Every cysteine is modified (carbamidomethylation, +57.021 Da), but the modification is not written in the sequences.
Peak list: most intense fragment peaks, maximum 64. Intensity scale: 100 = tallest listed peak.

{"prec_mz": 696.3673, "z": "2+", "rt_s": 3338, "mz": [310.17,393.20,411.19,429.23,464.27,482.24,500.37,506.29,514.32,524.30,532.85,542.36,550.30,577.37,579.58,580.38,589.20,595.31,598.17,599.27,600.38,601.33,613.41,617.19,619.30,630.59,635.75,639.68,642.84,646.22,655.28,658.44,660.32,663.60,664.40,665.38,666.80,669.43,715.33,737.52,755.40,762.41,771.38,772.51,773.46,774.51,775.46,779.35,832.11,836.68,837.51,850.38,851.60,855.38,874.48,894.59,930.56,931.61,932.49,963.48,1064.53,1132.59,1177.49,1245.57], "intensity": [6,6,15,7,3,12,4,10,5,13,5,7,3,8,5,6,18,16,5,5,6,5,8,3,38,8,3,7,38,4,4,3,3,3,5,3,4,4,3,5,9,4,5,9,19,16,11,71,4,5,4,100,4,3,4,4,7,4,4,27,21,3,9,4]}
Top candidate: ITLTLACPM[Oxidation]DLK
Certainty: 0.99
Modifications: oxidation on M9 | Theoretical neutral mass: 1390.7200 Da | Intensity explained: 62% | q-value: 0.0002 | Measured neutral mass: 1390.720 Da | Order taken from the database: I1-T2, P8-D10
What each peak is:
619.30 y5
779.35 y6
850.38 y7
963.48 y8
482.24 y8++
1064.53 y9
532.85 y9++
1177.49 y10
589.20 y10++
429.23 b4
542.36 b5
613.41 b6
773.46 b7
1132.59 b10
1245.57 b11
762.41 y6-NH3
310.17 b3-H2O
411.19 b4-H2O
524.30 b5-H2O
595.31 b6-H2O
755.40 b7-H2O
514.32 a5

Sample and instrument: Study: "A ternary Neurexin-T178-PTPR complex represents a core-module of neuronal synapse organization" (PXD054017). Organisms in this study: Mus musculus and Rattus norvegicus. Experimental condition: material: brain membrane fraction; treatment: affinity purification with anti-NRX1-3; method: Orbitrap Elite, CID top10. Proteolytic enzyme: trypsin. MS2 resolution: low (0.5 m/z tolerance).